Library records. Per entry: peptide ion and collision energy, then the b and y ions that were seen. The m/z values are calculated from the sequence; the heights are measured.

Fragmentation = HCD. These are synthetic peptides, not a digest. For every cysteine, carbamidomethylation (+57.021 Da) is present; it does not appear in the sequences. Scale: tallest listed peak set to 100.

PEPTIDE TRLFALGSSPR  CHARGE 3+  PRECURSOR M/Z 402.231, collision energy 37
<peaks>
175.119, Intensität 40 [y(1)]
258.156, Intensität 18 [b(2)]
272.172, Intensität 25 [y(2)]
359.204, Intensität 15 [y(3)]
371.240, Intensität 12 [b(3)]
446.236, Intensität 19 [y(4)]
503.257, Intensität 100 [y(5)]
518.309, Intensität 37 [b(4)]
589.346, Intensität 65 [b(5)]
616.341, Intensität 12 [y(6)]
687.378, Intensität 2 [y(7)]
702.430, Intensität 2 [b(6)]
759.451, Intensität 2 [b(7)]
</peaks>

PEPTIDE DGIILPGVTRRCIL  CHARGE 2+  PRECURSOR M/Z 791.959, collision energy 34
<peaks>
132.102, Intensität 2 [y(1)]
245.186, Intensität 1 [y(2)]
286.140, Intensität 69 [b(3)]
399.224, Intensität 25 [b(4)]
512.308, Intensität 3 [b(5)]
536.308, Intensität 15 [y(9)(2+)]
561.318, Intensität 3 [y(4)]
589.854, Intensität 3 [b(11)(2+)]
592.850, Intensität 9 [y(10)(2+)]
649.392, Intensität 6 [y(11)(2+)]
669.869, Intensität 4 [b(12)(2+)]
705.934, Intensität 2 [y(12)(2+)]
717.419, Intensität 2 [y(5)]
726.411, Intensität 3 [b(13)(2+)]
734.445, Intensität 100 [y(13)(2+)]
818.466, Intensität 1 [y(6)]
974.556, Intensität 2 [y(8)]
1071.609, Intensität 17 [y(9)]
1184.693, Intensität 4 [y(10)]
</peaks>

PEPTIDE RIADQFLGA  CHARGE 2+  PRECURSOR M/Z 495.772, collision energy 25
<peaks>
147.076, Intensität 31 [y(2)]
260.160, Intensität 10 [y(3)]
292.661, Intensität 5 [b(5)(2+)]
341.230, Intensität 1 [b(3)]
366.195, Intensität 13 [b(6)(2+)]
407.229, Intensität 1 [y(4)]
422.737, Intensität 8 [b(7)(2+)]
451.248, Intensität 5 [b(8)(2+)]
456.257, Intensität 4 [b(4)]
584.315, Intensität 38 [b(5)]
731.383, Intensität 100 [b(6)]
844.468, Intensität 45 [b(7)]
901.489, Intensität 5 [b(8)]
</peaks>

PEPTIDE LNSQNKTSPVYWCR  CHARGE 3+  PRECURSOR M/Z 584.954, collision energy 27
<peaks>
175.119, Intensität 4 [y(1)]
228.134, Intensität 25 [b(2)]
261.118, Intensität 3 [y(3)(2+)]
315.166, Intensität 4 [b(3)]
335.150, Intensität 9 [y(2)]
342.650, Intensität 12 [y(4)(2+)]
393.709, Intensität 1 [b(7)(2+)]
437.225, Intensität 4 [b(8)(2+)]
440.710, Intensität 55 [y(6)(2+)]
443.225, Intensität 2 [b(4)]
484.226, Intensität 5 [y(7)(2+)]
485.751, Intensität 6 [b(9)(2+)]
521.229, Intensität 38 [y(3)]
535.285, Intensität 3 [b(10)(2+)]
557.268, Intensität 3 [b(5)]
598.798, Intensität 5 [y(9)(2+)]
655.819, Intensität 9 [y(10)(2+)]
684.292, Intensität 100 [y(4)]
719.848, Intensität 5 [y(11)(2+)]
763.364, Intensität 80 [y(12)(2+)]
783.361, Intensität 22 [y(5)]
786.410, Intensität 5 [b(7)]
820.386, Intensität 39 [y(13)(2+)]
873.442, Intensität 22 [b(8)]
880.413, Intensität 46 [y(6)]
967.445, Intensität 12 [y(7)]
1068.493, Intensität 10 [y(8)]
1196.588, Intensität 1 [y(9)]
1232.627, Intensität 1 [b(11)]
1310.631, Intensität 2 [y(10)]
</peaks>

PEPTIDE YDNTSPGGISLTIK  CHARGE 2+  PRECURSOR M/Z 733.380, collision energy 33
<peaks>
147.113, Intensität 8 [y(1)]
260.197, Intensität 4 [y(2)]
279.098, Intensität 21 [b(2)]
361.245, Intensität 8 [y(3)]
393.140, Intensität 8 [b(3)]
443.274, Intensität 7 [y(9)(2+)]
474.329, Intensität 4 [y(4)]
494.188, Intensität 3 [b(4)]
561.361, Intensität 13 [y(5)]
581.220, Intensität 2 [b(5)]
731.466, Intensität 2 [y(7)]
788.488, Intensität 7 [y(8)]
885.540, Intensität 100 [y(9)]
972.572, Intensität 26 [y(10)]
1073.620, Intensität 9 [y(11)]
1187.663, Intensität 2 [y(12)]
</peaks>